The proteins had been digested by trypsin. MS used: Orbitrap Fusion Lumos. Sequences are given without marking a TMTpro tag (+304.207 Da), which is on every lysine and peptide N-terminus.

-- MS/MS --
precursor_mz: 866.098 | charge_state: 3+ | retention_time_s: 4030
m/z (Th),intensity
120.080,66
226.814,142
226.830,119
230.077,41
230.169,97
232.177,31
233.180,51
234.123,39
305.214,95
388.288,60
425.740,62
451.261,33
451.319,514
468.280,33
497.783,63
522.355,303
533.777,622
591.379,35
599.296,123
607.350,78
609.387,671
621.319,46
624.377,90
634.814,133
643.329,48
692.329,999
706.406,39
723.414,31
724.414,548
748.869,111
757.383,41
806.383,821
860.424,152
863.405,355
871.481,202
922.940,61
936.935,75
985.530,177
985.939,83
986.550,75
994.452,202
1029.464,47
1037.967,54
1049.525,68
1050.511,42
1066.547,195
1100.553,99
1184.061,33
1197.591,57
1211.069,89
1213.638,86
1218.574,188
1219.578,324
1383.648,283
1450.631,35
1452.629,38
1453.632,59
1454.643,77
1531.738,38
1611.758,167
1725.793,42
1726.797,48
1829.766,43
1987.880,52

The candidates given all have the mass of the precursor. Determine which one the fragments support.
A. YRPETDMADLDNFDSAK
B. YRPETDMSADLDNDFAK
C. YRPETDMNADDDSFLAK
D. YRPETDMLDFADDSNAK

YRPETDMADLDNFDSAK, labeled A. Count of matched b and y ions: 27 for A, 11 for B, 11 for C and 10 for D.

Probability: 99%
Ions assigned: immonium F 120.080 | int DN 230.077 | cleaved tag 305.214 | b4++ 425.740 | y1 451.319 | b1 468.280 | y2 522.355 | b6++ 533.777 | y3-H2O 591.379 | b7++ 599.296 | b2-NH3 607.350 | y3 609.387 | b2 624.377 | b8++ 634.814 | b9++ 692.329 | y4-H2O 706.406 | y4 724.414 | b10++ 748.869 | b11++ 806.383 | p-NH3+++ 860.424 | b12++ 863.405 | y5 871.481 | b13++ 936.935 | y6 985.530 | b14-NH3++ 985.939 | b14++ 994.452 | b15-NH3++ 1029.464 | b15++ 1037.967 | b6-NH3 1049.525 | b6 1066.547 | y7 1100.553 | b7 1197.591 | y8 1213.638 | b9 1383.648 | b11 1611.758 | b12 1725.793 | b12 M+1 1726.797 | b14 1987.880